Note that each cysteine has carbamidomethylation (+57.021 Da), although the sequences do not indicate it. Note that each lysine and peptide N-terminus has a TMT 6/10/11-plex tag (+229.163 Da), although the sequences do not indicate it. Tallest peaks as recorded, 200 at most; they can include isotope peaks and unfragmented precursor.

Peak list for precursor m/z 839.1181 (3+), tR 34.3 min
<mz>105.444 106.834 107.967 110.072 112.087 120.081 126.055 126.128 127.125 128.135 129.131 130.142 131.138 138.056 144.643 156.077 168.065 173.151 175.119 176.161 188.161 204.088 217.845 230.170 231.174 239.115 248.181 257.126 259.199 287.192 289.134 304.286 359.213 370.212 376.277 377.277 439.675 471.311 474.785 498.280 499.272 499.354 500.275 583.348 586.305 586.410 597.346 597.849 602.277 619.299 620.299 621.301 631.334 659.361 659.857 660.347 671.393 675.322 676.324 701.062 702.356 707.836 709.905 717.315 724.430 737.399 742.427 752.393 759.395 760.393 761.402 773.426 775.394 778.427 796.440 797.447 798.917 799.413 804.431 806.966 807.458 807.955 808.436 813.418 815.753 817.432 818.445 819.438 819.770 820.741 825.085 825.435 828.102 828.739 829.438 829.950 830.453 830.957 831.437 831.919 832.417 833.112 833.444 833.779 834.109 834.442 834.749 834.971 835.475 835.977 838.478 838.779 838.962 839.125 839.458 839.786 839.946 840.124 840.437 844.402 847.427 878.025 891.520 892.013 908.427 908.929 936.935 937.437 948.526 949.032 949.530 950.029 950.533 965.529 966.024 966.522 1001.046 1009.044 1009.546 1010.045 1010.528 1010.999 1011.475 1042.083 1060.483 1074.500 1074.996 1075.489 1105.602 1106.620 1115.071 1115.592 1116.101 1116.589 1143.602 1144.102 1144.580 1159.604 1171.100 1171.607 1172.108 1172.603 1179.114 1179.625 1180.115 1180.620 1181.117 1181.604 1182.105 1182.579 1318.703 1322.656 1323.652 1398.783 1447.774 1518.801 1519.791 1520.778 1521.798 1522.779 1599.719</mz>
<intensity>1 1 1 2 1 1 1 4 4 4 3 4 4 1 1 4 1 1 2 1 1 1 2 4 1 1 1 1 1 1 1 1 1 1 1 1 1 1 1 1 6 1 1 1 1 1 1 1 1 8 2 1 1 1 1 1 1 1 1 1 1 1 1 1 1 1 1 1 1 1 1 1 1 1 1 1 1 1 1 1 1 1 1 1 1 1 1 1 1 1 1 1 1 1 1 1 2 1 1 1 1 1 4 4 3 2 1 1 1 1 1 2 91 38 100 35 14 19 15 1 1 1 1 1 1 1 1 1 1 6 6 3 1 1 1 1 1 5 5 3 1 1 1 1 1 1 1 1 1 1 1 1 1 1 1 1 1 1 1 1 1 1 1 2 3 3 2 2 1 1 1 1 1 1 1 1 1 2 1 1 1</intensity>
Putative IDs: {"GPDSPLLQRPQHLIDQGQMR": "very strong"}
Mods: only the fixed ones
Chemical formula: C105[13C]4H180N33[15N]O32S
Intensity explained: 59%
Backbone bonds with an ion: 12 of 19
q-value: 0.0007
Observed mass: 2514.332 Da
Marked peaks: p+++ M+1 = 839.46, p+++ = 839.13, p+++ M+2 = 839.79, p+++ M+3 = 840.12, y_5 = 619.30, b_15++ M+1 = 949.53, b_3 = 499.27, b_15++ = 949.03, y_17++ M+1 = 1009.55, y_17++ = 1009.04, tag reporter = 131.14, tag reporter = 127.13, tag reporter = 130.14, p-NH3+++ M+1 = 833.78, tag reporter = 128.14, whole tag = 230.17, tag reporter = 126.13, p-NH3+++ = 833.44, tag reporter = 129.13, p-NH3+++ M+2 = 834.11, y_17++ M+2 = 1010.05, b_15++ M+2 = 950.03, immonium H = 110.07, y_5 M+1 = 620.30, y_1 = 175.12, p-NH3+++ M+3 = 834.44, b_3 M+1 = 500.28, b_9++ = 597.35, b_1 = 287.19, y_11 = 1322.66, b_4 = 586.31, b_9++ M+1 = 597.85, b_15++ M+3 = 950.53, y_5 M+2 = 621.30, y_19++ = 1115.07, y_5-NH3 = 602.28, y_16++ M+2 = 966.52, b_12++ = 778.43, b_18++ = 1105.60, b_14++ = 891.52, b_6 = 796.44, y_16++ M+1 = 966.02, y_11 M+1 = 1323.65, b_6 M+1 = 797.45, b_13++ M+1 = 835.48, b_11++ = 709.91, p-H2O+++ = 833.11, y_16++ = 965.53, b_13++ M+2 = 835.98, y_2-NH3 = 289.13, whole tag M+1 = 231.17, b_13++ = 834.97, a_1 = 259.20, immonium R-NH3 = 112.09

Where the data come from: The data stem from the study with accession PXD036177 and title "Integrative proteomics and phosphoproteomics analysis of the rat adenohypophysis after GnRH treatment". Sampled organism(s): Rattus norvegicus. Digest: trypsin. MS2 spectra: HCD, acquired on Q Exactive HF.